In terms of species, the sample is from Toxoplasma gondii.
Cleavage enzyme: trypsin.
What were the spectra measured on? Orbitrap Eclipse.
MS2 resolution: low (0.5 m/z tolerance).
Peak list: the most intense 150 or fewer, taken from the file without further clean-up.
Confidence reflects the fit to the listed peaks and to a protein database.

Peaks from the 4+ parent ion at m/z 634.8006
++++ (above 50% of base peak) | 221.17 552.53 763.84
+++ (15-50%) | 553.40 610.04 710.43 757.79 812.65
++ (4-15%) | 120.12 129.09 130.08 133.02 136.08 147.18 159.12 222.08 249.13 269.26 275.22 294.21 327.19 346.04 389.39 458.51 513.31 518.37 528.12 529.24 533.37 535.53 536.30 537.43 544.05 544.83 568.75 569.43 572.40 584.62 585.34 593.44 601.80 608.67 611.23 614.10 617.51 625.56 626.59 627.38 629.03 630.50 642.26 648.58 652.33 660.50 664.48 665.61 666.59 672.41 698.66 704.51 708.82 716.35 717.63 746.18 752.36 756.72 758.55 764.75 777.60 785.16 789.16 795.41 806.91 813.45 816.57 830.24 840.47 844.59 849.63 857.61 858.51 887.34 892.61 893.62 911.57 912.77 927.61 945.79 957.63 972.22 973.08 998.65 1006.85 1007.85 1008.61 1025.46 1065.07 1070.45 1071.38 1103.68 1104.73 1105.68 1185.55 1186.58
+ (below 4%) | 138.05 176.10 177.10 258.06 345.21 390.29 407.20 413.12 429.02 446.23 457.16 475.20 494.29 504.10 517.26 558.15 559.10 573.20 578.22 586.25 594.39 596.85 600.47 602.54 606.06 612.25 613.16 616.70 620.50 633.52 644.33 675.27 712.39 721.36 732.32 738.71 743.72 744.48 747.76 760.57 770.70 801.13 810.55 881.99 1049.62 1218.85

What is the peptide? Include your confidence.
- TFC[Carbamidomethyl]NATQHKDDDPNDLKELFK (firm, 99%)

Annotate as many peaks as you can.
  120.12 immonium F
  129.09 y1-H2O
  147.18 y1
  221.17 a2
  249.13 b2
  294.21 y2
  389.39 y3-H2O or y6^2
  536.30 y4
  552.53 y9^2
  593.44 b10-H2O^2
  610.04 y10^2
  664.48 y5
  672.41 y17^3
  710.43 y18^3
  717.63 b12^2
  763.84 y19^3
  777.60 y6
  812.65 y20^3
  892.61 y7
  893.62 y7 iso1
  972.22 y16^2
  1007.85 y17^2
  1103.68 y9
  1104.73 y9 iso1
  1185.55 b10-H2O
  1186.58 b10-H2O iso1